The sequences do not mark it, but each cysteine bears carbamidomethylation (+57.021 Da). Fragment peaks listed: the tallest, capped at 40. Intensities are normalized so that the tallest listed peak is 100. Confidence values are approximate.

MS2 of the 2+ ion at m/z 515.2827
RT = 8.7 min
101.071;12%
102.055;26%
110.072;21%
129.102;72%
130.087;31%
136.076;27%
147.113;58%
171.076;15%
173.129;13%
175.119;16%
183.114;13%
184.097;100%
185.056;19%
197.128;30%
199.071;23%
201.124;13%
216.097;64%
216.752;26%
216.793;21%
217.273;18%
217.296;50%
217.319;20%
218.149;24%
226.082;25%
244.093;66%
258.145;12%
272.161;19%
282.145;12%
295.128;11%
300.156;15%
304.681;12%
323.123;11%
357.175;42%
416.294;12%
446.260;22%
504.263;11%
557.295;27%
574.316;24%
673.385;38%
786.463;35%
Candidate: NELVQK[Succinyl]AK 0.99
Modified residues: succinylation on K6 | Calculated mass: 1028.5502 Da | Precursor error: +0.6 ppm | Explained intensity: 55% | Bond coverage: 6 of 7 | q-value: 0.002
What each peak is:
* 129.102 = y1-H2O
* 244.093 = b2
* 216.097 = a2
* 147.113 = y1
* 357.175 = b3
* 673.385 = y5
* 786.463 = y6
* 130.087 = y1-NH3
* 557.295 = y4-NH3
* 102.055 = imm E
* 226.082 = b2-H2O
* 218.149 = y2
* 574.316 = y4
* 446.260 = y3
* 272.161 = internal K[Succinyl]A-CO
* 300.156 = internal K[Succinyl]A
* 201.124 = y2-NH3
* 101.071 = imm Q

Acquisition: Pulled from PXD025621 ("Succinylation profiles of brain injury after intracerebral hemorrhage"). Biological source: Mus musculus. Recorded for this sample: strain: C57BL/6; material: brain tissue; treatment: sham (saline injection); time: 3 days after surgery; extract: succinyllysine-enriched peptides. Proteolysis was carried out with trypsin. MS/MS on Q Exactive HF, fragmentation by HCD.